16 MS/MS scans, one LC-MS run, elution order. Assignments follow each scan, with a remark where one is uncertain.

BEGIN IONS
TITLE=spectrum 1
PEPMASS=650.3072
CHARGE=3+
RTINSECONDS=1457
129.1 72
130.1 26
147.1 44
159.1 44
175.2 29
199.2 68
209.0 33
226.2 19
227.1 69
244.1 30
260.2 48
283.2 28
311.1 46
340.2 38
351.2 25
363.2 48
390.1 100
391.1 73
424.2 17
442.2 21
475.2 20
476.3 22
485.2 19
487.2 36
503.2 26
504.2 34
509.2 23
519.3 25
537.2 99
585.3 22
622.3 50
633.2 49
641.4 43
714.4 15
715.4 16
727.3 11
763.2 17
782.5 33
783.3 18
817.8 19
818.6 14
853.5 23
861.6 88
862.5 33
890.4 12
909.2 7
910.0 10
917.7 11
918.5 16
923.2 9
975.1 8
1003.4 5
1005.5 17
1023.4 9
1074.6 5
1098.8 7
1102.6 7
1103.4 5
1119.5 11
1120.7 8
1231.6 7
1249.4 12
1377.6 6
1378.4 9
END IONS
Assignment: ILSAWEENDKEQSEGGR picked at isotope +1
Reliability: near certain, 99%
Modifications: none
Chemical formula: C81H126N24O32
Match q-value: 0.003
Explained peaks: 159.1 [immonium W], 175.2 [y1], 199.2 [a2], 209.0 [b2-18], 227.1 [b2], 503.2 [y9(2+)], 585.3 [b10-17(2+) or b10-18(2+)], 633.2 [y6], 782.5 [y13(2+)], 817.8 [y14(2+)], 861.6 [y15(2+)], 890.4 [y8], 917.7 [y16(2+)], 1005.5 [y9], 1102.6 [y10-17], 1103.4 [y10-17 isotope], 1119.5 [y10], 1120.7 [y10 isotope], 1231.6 [y11-17], 1377.6 [y12]

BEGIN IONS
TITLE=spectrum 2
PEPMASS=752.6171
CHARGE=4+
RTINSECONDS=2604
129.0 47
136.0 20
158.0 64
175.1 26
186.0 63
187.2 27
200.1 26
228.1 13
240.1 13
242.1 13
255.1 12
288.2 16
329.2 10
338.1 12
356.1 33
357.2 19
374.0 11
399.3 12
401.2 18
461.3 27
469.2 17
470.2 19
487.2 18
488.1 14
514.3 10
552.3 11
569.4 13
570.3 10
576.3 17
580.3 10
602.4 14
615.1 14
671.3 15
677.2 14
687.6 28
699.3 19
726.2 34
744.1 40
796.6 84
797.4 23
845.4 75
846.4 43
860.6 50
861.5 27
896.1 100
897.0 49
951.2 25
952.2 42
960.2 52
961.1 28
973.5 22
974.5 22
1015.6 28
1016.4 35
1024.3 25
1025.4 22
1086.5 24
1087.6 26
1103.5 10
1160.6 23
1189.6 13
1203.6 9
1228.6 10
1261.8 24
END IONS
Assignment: NASTIN[Deamidated]SGSQQQAQSMSSIIKPGDDWKK
Reliability: long shot, 35%
Runners-up: NASTINSGSQ[Deamidated]QQAQSMSSIIKPGDDWKK [long shot, 30%]; NASTINSGSQQ[Deamidated]QAQSMSSIIKPGDDWKK [long shot, 10%]; NASTINSGSQQQ[Deamidated]AQSMSSIIKPGDDWKK [long shot, 10%]
Same sequence; the site is what is uncertain.
Organism: Xenopus laevis
Explained peaks under the best match: 129.0 [y1-18], 158.0 [a2], 186.0 [b2], 255.1 [b3-18], 356.1 [b4-18], 374.0 [b4], 461.3 [y3], 469.2 [b5-18], 470.2 [b5-17], 487.2 [b5], 576.3 [y4], 602.4 [b6], 671.3 [b7-18], 687.6 [y12(2+)], 796.6 [y14(2+)], 845.4 [y7], 846.4 [y7 isotope], 860.6 [y15(2+)], 896.1 [y16(2+)], 960.2 [y17(2+)], 973.5 [y8], 1024.3 [y18(2+)], 1086.5 [y9], 1203.6 [y22(2+)]

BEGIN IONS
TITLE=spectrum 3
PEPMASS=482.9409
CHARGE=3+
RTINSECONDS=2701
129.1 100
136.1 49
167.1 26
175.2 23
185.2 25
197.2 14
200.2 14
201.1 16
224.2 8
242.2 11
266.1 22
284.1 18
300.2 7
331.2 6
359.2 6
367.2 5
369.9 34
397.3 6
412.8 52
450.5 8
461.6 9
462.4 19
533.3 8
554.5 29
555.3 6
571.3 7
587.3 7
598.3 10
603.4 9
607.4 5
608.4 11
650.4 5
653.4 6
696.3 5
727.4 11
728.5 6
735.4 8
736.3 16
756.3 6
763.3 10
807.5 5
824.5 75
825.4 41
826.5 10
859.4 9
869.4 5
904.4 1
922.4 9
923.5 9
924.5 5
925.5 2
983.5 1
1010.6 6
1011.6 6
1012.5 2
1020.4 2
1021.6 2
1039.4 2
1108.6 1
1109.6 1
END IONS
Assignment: KLPSVPES[Phospho]LLKR
Reliability: very likely, 85%
Modifications: phosphorylation on S8
Chemical formula: C62H112N17O20P
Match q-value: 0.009
Explained peaks: 175.2 [y1], 224.2 [b2-18], 242.2 [b2], 367.2 [b7-18(2+)], 412.8 [y7-98(2+) or y6(2+)], 450.5 [p-98(3+)], 461.6 [y7(2+)], 554.5 [y10-98(2+)], 598.3 [y5-98], 603.4 [y10(2+)], 696.3 [y5], 727.4 [y6-98], 728.5 [y6-98 isotope], 807.5 [y6-18], 824.5 [y7-98], 922.4 [y7], 923.5 [y8-98], 924.5 [y8-98 isotope], 1010.6 [y9-98], 1021.6 [y8], 1108.6 [y9]

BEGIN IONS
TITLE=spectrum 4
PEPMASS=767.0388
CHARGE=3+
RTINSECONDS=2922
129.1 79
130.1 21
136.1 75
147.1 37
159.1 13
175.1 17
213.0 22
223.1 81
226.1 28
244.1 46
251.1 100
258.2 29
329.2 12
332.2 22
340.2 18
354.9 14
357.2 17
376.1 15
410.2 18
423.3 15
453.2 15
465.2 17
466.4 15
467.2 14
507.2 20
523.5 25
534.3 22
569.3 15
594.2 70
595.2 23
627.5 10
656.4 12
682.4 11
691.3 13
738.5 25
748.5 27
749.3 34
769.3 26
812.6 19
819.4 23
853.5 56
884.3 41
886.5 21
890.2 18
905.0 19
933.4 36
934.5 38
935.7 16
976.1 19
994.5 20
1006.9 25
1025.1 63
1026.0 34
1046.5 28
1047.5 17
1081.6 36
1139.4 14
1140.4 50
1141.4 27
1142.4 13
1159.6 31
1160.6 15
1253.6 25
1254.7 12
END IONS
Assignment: HLVDEPQNLIKQN[Deamidated]CDQFEK
Reliability: very likely, 90%
Runners-up: HLVDEPQNLIKQNCDQ[Deamidated]FEK [long shot, 5%]
Same sequence; the site is what is uncertain.
Modifications: deamidation on N13
Chemical formula: C99H155N27O34S
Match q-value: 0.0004
Organism: Bos taurus
Explained peaks under the best match: 129.1 [y1-18], 147.1 [y1], 223.1 [a2], 251.1 [b2], 258.2 [y2-18], 332.2 [b3-18], 410.2 [b7(2+)], 423.3 [y3], 465.2 [b4], 534.3 [y4-17], 569.3 [y14(3+)], 594.2 [b5], 595.2 [b5 isotope], 627.5 [y10(2+)], 691.3 [b6], 769.3 [y6], 819.4 [b7], 853.5 [y14(2+)], 884.3 [y7], 933.4 [b8], 1025.1 [y17(2+)], 1046.5 [b9], 1047.5 [b9 isotope], 1081.6 [y18(2+)], 1140.4 [y9], 1141.4 [y9 isotope], 1159.6 [b10], 1160.6 [b10 isotope], 1253.6 [y10], 1254.7 [y10 isotope]

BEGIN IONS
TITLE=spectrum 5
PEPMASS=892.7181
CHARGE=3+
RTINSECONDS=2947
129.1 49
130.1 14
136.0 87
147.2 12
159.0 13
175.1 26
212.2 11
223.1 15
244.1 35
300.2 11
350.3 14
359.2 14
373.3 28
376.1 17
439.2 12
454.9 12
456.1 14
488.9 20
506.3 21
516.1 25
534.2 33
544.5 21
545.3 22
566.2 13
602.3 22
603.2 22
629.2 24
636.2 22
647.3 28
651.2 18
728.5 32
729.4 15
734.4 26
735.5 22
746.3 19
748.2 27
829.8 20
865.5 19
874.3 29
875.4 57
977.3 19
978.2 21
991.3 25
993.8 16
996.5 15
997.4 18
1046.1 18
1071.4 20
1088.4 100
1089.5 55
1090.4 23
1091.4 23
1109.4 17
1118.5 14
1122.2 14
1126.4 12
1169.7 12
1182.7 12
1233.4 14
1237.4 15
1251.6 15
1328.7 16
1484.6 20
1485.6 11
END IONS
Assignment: IVHSVDYYNTCEYPNEDEMPTR picked at isotope +1
Reliability: near certain, 99%
Modifications: none
Chemical formula: C115H167N29O41S2
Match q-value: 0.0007
Explained peaks: 136.0 [immonium Y], 175.1 [y1], 350.3 [b3], 373.3 [y3], 439.2 [y7(2+)], 651.2 [b6], 748.2 [y6], 977.3 [b8], 991.3 [y8], 1071.4 [y9-17], 1088.4 [y9], 1089.5 [y9 isotope], 1091.4 [b9]

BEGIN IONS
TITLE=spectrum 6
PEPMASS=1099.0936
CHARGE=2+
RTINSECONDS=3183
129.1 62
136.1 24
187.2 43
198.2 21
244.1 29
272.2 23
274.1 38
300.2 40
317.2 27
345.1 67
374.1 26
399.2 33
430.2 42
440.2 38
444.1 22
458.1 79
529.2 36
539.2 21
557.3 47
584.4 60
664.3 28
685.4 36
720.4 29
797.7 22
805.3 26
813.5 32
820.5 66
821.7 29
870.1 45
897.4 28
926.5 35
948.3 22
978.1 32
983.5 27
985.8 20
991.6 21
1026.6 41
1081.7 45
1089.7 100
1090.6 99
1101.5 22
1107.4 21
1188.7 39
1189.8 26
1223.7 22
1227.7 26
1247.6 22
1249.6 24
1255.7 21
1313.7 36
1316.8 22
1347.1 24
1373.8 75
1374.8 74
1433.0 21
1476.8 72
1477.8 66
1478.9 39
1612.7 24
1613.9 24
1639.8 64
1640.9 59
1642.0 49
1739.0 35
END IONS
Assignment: ASGEIVYCGQVFEKTPLKVK picked at isotope +1
Reliability: near certain, 99%
Modifications: none
Chemical formula: C100H162N24O29S
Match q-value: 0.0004
Explained peaks: 129.1 [y1-18], 136.1 [immonium Y], 198.2 [b3-18], 317.2 [a4], 345.1 [b4], 440.2 [b5-18], 458.1 [b5], 539.2 [b6-18], 557.3 [b6], 584.4 [y5], 685.4 [y6], 720.4 [b7], 805.3 [b8-18], 813.5 [y7], 820.5 [y14(2+)], 870.1 [y15(2+)], 926.5 [y16(2+)], 1107.4 [b11], 1188.7 [y10], 1189.8 [y10 isotope], 1316.8 [y11], 1373.8 [y12], 1374.8 [y12 isotope], 1476.8 [y13], 1477.8 [y13 isotope], 1612.7 [b15], 1639.8 [y14], 1640.9 [y14 isotope], 1739.0 [y15]

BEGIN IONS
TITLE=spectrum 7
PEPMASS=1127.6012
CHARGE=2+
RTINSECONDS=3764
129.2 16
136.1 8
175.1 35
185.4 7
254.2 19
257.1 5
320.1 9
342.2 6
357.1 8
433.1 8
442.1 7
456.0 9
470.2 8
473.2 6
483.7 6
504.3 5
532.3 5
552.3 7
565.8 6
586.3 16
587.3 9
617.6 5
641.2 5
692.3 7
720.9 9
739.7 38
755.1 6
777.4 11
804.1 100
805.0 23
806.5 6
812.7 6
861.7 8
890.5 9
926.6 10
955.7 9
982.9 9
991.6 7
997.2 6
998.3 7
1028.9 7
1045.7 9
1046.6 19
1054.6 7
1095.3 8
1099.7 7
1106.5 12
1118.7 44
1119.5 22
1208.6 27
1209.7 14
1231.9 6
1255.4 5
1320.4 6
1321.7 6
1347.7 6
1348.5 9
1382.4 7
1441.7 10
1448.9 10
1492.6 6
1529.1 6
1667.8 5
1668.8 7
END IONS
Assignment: YGVVLDEIRPNANPELQAVR picked at isotope +1
Reliability: near certain, 99%
Modifications: none
Chemical formula: C99H161N29O31
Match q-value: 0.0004
Organism: Xenopus laevis
Explained peaks: 175.1 [y1], 257.1 [y2-17], 320.1 [b3], 473.2 [y4], 504.3 [a5], 532.3 [b5], 586.3 [y5], 739.7 [y13(2+)], 804.1 [y14(2+)], 861.7 [y15(2+)], 926.6 [y8], 1045.7 [b9 or y19(2+)], 1208.6 [y11], 1209.7 [y11 isotope], 1347.7 [y12-17], 1441.7 [b13], 1667.8 [b15], 1668.8 [b15 isotope]

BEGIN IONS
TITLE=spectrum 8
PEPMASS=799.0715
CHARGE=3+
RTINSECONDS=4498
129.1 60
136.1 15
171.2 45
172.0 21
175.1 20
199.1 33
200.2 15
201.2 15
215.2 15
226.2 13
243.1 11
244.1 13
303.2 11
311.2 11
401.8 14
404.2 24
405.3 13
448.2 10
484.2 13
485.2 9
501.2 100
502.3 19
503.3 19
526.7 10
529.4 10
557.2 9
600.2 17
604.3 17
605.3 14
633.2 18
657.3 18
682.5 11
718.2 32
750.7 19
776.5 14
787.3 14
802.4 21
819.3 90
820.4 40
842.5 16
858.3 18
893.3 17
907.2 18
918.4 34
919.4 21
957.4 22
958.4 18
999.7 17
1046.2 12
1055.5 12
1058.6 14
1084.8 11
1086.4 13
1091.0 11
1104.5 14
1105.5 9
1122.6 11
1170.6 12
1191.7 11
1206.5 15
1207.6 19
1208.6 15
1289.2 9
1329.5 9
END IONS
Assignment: VVSDTKDLVTGACDAVTNTVTGAR picked at isotope +2
Reliability: near certain, 99%
Modifications: none
Chemical formula: C98H169N29O38S
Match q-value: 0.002
Explained peaks: 171.2 [a2], 175.1 [y1], 199.1 [b2], 303.2 [y3], 404.2 [y4], 484.2 [b5-18], 503.3 [y5], 604.3 [y6], 718.2 [y7], 802.4 [y8-17], 819.3 [y8], 820.4 [y8 isotope], 858.3 [b8], 918.4 [y9], 919.4 [y9 isotope], 957.4 [b9], 1046.2 [b21(2+)], 1058.6 [b10], 1104.5 [y11], 1105.5 [y11 isotope], 1207.6 [y12], 1208.6 [y12 isotope]

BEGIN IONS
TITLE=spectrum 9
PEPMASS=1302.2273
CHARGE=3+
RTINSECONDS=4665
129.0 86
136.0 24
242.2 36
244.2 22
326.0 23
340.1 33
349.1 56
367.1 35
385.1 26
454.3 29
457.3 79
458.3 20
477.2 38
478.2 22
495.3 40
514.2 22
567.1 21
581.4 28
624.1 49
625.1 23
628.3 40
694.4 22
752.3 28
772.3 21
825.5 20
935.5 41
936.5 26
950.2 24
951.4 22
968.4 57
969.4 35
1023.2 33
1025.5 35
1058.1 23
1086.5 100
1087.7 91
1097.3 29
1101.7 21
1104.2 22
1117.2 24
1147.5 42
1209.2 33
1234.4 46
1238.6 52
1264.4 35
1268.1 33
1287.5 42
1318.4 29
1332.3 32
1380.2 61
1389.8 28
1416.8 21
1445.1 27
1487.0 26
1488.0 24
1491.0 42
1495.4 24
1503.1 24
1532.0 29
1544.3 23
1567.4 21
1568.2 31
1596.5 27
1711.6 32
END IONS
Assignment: EGPTQEQMDGASFTMTFFGEGYSQGHN[Deamidated]PQDGNPNVK picked at isotope +1
Reliability: toss-up, 45%
Runners-up: EGPTQEQMDGASFTMTFFGEGYSQGHNPQDGNPNVK picked at isotope +2 [long shot, 25%]; EGPTQEQMDGASFTMTFFGEGYSQ[Deamidated]GHNPQDGNPNVK picked at isotope +1 [long shot, 15%]; EGPTQEQMDGASFTMTFFGEGYSQGHNPQ[Deamidated]DGNPNVK picked at isotope +1 [long shot, 5%]
A deamidated peptide is hard to tell from a heavier isotope of the unmodified one.
Organism: Xenopus laevis
Explained peaks under the best match: 129.0 [y1-18], 136.0 [immonium Y], 367.1 [b4-18], 385.1 [b4], 457.3 [y4], 458.3 [y4 isotope], 495.3 [b5-18], 628.3 [y6], 752.3 [b7-18], 950.2 [y18(2+)], 968.4 [y9], 969.4 [y9 isotope], 1023.2 [y19(2+) or b19-18(2+)], 1097.3 [y20(2+)], 1147.5 [y21(2+)], 1445.1 [y27(2+)], 1567.4 [y29(2+)], 1711.6 [b16]

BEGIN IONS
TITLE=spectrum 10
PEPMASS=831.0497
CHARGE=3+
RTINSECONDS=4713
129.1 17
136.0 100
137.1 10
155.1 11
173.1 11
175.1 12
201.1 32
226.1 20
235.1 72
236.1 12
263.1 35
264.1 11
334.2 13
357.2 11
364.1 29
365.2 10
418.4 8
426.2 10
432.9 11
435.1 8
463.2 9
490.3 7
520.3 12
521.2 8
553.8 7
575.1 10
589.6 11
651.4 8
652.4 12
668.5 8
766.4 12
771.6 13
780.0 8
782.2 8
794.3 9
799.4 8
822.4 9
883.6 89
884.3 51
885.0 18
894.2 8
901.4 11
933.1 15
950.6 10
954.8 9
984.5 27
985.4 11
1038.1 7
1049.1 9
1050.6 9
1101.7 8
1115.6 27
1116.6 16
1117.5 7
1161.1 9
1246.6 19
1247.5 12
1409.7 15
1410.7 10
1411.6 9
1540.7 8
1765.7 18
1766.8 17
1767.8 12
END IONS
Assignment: YVAEYVPGAMYMMGFQGEYKR picked at isotope +1
Reliability: near certain, 99%
Modifications: none
Chemical formula: C114H164N26O31S3
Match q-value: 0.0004
Organism: Xenopus laevis
Explained peaks: 136.0 [immonium Y], 175.1 [y1], 235.1 [a2], 263.1 [b2], 334.2 [b3], 463.2 [b4], 589.6 [y15(3+)], 652.4 [y5], 782.2 [b14(2+)], 822.4 [b7], 883.6 [y15(2+)], 933.1 [y16(2+)], 950.6 [b9], 984.5 [y8], 985.4 [y8 isotope], 1115.6 [y9], 1116.6 [y9 isotope], 1246.6 [y10], 1247.5 [y10 isotope], 1409.7 [y11], 1410.7 [y11 isotope], 1540.7 [y12], 1765.7 [y15], 1766.8 [y15 isotope]

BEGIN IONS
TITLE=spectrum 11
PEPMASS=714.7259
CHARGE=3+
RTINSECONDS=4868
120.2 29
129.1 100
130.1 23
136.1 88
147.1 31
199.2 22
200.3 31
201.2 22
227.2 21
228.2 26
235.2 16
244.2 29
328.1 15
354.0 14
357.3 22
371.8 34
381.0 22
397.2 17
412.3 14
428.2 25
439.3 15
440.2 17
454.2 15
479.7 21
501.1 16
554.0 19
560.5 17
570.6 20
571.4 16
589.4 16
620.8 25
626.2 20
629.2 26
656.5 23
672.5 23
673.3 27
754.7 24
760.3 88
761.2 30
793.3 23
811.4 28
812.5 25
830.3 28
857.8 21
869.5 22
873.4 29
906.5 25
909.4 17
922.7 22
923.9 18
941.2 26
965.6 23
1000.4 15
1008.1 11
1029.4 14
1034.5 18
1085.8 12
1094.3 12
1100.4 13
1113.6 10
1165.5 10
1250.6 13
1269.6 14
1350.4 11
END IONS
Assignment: none found

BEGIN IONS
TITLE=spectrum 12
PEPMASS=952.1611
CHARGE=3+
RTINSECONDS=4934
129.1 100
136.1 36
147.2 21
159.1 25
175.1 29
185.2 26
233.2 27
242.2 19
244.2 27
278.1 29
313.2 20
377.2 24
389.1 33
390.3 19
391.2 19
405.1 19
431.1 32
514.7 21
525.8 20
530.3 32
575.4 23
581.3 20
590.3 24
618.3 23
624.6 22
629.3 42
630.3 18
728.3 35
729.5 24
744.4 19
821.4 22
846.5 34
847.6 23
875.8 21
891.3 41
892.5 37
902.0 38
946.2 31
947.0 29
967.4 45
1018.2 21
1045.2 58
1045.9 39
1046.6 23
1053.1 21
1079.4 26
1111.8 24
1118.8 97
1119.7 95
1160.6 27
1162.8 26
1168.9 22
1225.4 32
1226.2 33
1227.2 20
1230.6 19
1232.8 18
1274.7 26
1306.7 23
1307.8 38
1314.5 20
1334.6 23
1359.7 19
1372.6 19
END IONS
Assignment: KIYNVFGVIQGFEQSDHYVVVGAQR picked at isotope +1
Reliability: near certain, 98%
Modifications: none
Chemical formula: C131H197N35O37
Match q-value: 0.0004
Organism: Xenopus laevis
Explained peaks: 136.1 [immonium Y], 175.1 [y1], 242.2 [b2], 377.2 [a3], 405.1 [b3], 431.1 [y4], 514.7 [y9(2+)], 530.3 [y5], 590.3 [a5], 618.3 [b5], 629.3 [y6], 630.3 [y6 isotope], 728.3 [y7], 744.4 [y13(2+)], 846.5 [y15(2+)], 891.3 [y8], 967.4 [y17(2+)], 1045.2 [y19(2+)], 1118.8 [y20(2+)], 1162.8 [b20(2+)], 1225.4 [y22(2+)], 1230.6 [y11], 1306.7 [y23(2+)]

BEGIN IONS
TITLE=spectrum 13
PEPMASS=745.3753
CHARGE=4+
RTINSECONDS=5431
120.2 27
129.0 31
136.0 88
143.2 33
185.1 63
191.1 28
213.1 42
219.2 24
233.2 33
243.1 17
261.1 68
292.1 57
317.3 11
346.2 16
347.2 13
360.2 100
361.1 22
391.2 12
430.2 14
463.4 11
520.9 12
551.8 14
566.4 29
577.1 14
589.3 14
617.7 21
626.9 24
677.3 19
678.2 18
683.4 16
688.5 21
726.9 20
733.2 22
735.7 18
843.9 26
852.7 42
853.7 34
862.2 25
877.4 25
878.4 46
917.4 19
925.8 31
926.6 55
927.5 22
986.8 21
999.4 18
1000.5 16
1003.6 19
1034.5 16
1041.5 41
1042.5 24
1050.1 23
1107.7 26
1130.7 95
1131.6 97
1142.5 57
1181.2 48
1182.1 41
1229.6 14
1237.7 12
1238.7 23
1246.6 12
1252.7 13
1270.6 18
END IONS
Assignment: LVYQIFDTFFSEQIEKDADKENGIK picked at isotope +1
Reliability: very likely, 95%
Modifications: none
Chemical formula: C136H205N31O44
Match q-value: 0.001
Explained peaks: 120.2 [immonium F], 129.0 [y1-18], 136.0 [immonium Y], 185.1 [a2], 213.1 [b2], 243.1 [y2-17], 317.3 [y3], 688.5 [y6], 852.7 [y15(2+)], 925.8 [y16(2+)], 999.4 [y17(2+)], 1050.1 [y18(2+)], 1107.7 [y19(2+)], 1181.2 [y20(2+)], 1229.6 [y11-17], 1237.7 [y21(2+)], 1246.6 [y11]

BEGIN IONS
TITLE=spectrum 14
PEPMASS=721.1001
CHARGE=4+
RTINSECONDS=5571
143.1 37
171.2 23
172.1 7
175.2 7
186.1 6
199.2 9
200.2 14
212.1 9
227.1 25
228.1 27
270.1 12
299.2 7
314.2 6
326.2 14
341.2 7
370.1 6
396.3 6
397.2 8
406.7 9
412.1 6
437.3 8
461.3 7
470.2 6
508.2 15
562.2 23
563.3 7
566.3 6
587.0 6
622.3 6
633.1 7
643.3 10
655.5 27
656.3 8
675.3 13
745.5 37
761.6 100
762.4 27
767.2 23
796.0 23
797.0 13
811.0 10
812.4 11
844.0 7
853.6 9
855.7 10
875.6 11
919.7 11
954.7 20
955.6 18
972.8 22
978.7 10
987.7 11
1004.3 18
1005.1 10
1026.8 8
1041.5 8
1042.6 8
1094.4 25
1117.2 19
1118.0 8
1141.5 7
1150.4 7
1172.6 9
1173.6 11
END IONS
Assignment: GLVQANPEVAMDC[Dioxidation]IVHMTQHITSAQR
Reliability: toss-up, 60%
Runners-up: GLVQANPEVAM[Dioxidation]DCIVHMTQHITSAQR [long shot, 30%]
Same sequence; the site is what is uncertain.
Organism: Xenopus laevis
Explained peaks under the best match: 143.1 [a2], 171.2 [b2], 175.2 [y1], 270.1 [b3], 370.1 [a4], 406.7 [y7(2+)], 461.3 [y4], 508.2 [y13(3+)], 562.2 [y5], 563.3 [y5 isotope], 566.3 [b6-17], 587.0 [y10(2+)], 655.5 [y11(2+)], 675.3 [y6], 761.6 [y13(2+)], 767.2 [y20(3+)], 812.4 [y7], 855.7 [b16(2+)], 987.7 [y17(2+)], 1041.5 [y9], 1172.6 [y10]

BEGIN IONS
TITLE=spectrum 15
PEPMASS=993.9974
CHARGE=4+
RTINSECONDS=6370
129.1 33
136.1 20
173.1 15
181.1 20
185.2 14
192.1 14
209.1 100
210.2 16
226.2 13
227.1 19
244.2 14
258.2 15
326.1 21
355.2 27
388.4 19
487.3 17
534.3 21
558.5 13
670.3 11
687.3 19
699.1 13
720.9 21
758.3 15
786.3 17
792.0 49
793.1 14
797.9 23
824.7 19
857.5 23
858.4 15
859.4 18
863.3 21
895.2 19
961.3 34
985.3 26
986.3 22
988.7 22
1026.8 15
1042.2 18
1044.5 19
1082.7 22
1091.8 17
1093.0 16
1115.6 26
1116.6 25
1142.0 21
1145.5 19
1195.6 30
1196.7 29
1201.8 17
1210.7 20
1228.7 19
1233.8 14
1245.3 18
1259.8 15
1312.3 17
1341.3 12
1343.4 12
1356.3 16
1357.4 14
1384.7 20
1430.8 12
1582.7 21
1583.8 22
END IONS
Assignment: AHPLDPIDTGHFEKDCGVGVTVTPEQIEEAVEAVIQK picked at isotope +1
Reliability: very likely, 90%
Modifications: none
Chemical formula: C174H275N45O59S
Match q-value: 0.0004
Explained peaks: 129.1 [y1-18], 181.1 [a2], 209.1 [b2], 244.2 [y4(2+)], 258.2 [y2-17], 388.4 [y3], 487.3 [y4], 534.3 [b5], 558.5 [y5 or y10(2+)], 687.3 [y6], 792.0 [y14(2+)], 857.5 [y8], 858.4 [y8 isotope], 859.4 [b8], 1115.6 [y10], 1145.5 [b22(2+)], 1195.6 [b23(2+)], 1210.7 [y11-18], 1228.7 [y11], 1582.7 [y14], 1583.8 [y14 isotope]

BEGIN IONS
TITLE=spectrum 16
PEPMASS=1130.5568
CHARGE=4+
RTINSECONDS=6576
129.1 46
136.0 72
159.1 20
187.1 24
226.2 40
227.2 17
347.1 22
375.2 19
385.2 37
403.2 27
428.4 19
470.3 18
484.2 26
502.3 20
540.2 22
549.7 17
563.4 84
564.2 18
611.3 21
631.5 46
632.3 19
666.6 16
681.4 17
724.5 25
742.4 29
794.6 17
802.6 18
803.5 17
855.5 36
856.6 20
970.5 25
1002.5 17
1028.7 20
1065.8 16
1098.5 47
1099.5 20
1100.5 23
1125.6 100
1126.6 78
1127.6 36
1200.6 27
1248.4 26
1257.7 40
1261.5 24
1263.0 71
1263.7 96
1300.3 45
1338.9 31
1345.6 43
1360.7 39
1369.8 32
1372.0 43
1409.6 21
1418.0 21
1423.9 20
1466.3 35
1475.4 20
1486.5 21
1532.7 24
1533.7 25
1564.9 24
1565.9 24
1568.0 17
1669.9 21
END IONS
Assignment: RAEISNAIDQYVSGTLGEEDLPQWQALYDEPPEQLTLAEK picked at isotope +2
Reliability: very likely, 90%
Modifications: none
Chemical formula: C199H306N50O70
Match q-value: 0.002
Organism: Xenopus laevis
Explained peaks: 129.1 [a1 or y1-18], 136.0 [immonium Y], 159.1 [immonium W], 347.1 [y3], 428.4 [b8(2+)], 470.3 [b4], 540.2 [b5-17], 549.7 [b10(2+)], 563.4 [y10(2+)], 631.5 [b11(2+)], 724.5 [b13(2+)], 742.4 [b7], 802.6 [y7], 855.5 [b8], 856.6 [b8 isotope], 970.5 [b9], 1028.7 [y9], 1098.5 [b10], 1099.5 [b10 isotope], 1125.6 [y10], 1126.6 [y10 isotope], 1360.7 [b12], 1369.8 [y12], 1372.0 [y23(2+)], 1532.7 [y13], 1533.7 [y13 isotope]

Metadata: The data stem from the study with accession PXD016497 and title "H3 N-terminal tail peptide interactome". This one is from Xenopus laevis. The peptides come from proteins digested with trypsin. Recorded with HCD fragmentation (instrument: Orbitrap Fusion). The fragment scans are low resolution (about ±0.5 m/z).